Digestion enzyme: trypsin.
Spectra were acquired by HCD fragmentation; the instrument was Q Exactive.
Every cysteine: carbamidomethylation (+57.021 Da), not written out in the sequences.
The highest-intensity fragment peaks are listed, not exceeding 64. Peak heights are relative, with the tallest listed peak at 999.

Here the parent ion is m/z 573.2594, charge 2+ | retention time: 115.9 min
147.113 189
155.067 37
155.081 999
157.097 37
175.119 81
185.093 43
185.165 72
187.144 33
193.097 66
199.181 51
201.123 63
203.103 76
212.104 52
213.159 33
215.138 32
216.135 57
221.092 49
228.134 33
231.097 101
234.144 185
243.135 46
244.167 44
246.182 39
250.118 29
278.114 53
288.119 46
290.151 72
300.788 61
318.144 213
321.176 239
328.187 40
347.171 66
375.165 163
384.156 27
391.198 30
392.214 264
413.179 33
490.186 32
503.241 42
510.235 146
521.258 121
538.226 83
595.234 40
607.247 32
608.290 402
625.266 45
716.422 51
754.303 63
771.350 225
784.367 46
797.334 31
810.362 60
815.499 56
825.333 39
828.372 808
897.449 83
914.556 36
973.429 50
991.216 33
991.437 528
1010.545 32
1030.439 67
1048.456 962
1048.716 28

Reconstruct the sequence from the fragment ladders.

Since the precursor at m/z 573.2594 has charge 2+, its neutral mass is 1144.504 Da.

y ladder as read from the C-terminus, with water plus a proton (19.018) as the base:
y1 147.113: +128.095 = K
y2 234.144: +87.031 = S
y3 321.176: +87.032 = S
y4 392.214: +71.038 = A
y5 521.258: +129.044 = E
y6 608.290: +87.032 = S
y7 771.350: +163.060 = Y
y8 828.372: +57.022 = G
y9 991.437: +163.065 = Y
y10 1048.456: +57.019 = G
Taking the last y ion from MH+ leaves 97.06 = P

b ladder as read from the N-terminus, with a proton (1.007) as the base:
b2 155.081: +154.074 = a mass that would fit G + P
b3 318.144: +163.063 = Y
b4 375.165: +57.021 = G
b5 538.226: +163.061 = Y
b6 625.266: +87.040 = S
b7 754.303: +129.037 = E
b8 825.333: +71.030 = A
Taking water and the last b ion from MH+ leaves 302.17 = unidentified residues

Matched peptide: PGYGYSEASSK. Calculated mass: 1144.504 Da.

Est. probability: 99%
Marked peaks:
- y1, 147.113
- b2, 155.081
- GY-CO internal, 193.097
- y2-H2O, 216.135
- GY internal, 221.092
- y2, 234.144
- GYG internal, 278.114
- SEA internal, 288.119
- a3, 290.151
- b3, 318.144
- y3, 321.176
- a4, 347.171
- b4, 375.165
- YGY internal, 384.156
- y4, 392.214
- y5-H2O, 503.241
- a5, 510.235
- y5, 521.258
- b5, 538.226
- b6-H2O, 607.247
- y6, 608.290
- b6, 625.266
- b7, 754.303
- y7, 771.350
- y8-H2O, 810.362
- b8, 825.333
- y8, 828.372
- y9-H2O, 973.429
- y9, 991.437
- y10-H2O, 1030.439
- y10, 1048.456